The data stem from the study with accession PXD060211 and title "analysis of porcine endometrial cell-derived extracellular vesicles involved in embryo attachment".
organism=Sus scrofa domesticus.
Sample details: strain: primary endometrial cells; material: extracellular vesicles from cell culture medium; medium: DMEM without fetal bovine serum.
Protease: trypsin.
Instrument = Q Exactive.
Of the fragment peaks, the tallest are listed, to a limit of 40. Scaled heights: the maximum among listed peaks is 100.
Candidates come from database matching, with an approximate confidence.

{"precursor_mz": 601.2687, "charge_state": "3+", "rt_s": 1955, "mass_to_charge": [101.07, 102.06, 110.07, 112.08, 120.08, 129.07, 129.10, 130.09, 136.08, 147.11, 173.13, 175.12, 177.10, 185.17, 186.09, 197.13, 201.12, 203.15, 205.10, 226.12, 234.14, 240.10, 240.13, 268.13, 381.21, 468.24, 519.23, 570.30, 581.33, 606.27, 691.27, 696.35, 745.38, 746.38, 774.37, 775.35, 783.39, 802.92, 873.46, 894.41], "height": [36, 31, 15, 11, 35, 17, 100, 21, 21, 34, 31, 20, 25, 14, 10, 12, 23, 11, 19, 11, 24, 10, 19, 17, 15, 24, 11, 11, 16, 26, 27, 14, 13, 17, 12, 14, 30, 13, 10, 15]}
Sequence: N(deam)GEKM(ox)NAEQSDLSFSK (confidence 0.80); else NGEKM(ox)N(deam)AEQSDLSFSK (confidence 0.15)
Annotation for the leading candidate:
101.07 Imm-Q
102.06 Imm-E
120.08 Imm-F
129.10 y1-H2O
130.09 y1-NH3
147.11 y1
234.14 y2
381.21 y3
468.24 y4
581.33 y5
691.27 b6
696.35 y6
783.39 y7
894.41 y8-NH3